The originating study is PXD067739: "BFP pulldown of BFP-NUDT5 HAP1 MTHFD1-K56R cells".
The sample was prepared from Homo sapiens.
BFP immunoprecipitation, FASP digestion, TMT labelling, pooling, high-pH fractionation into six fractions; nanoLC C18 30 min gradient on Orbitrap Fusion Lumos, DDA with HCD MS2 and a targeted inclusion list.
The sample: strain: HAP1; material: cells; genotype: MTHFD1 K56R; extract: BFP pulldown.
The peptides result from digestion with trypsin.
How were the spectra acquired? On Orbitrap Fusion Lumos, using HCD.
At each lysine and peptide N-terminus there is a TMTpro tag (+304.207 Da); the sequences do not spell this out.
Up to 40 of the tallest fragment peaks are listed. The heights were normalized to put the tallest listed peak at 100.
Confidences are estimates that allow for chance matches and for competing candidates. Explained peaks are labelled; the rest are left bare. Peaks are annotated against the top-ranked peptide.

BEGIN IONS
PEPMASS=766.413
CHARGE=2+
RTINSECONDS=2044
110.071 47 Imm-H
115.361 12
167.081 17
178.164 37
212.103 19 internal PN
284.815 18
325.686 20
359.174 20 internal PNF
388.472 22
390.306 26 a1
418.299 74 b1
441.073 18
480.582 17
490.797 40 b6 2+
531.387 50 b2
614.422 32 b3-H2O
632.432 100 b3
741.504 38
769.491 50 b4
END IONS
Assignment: IITHPNFNGNT, confident, 99%
Mods: only the fixed ones; Elemental formula: C62[13C]7H107N17[15N]2O20; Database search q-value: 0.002; From protein: Trypsin (P00761); Protein positions: 78-88; Termini: one end was not made by the enzyme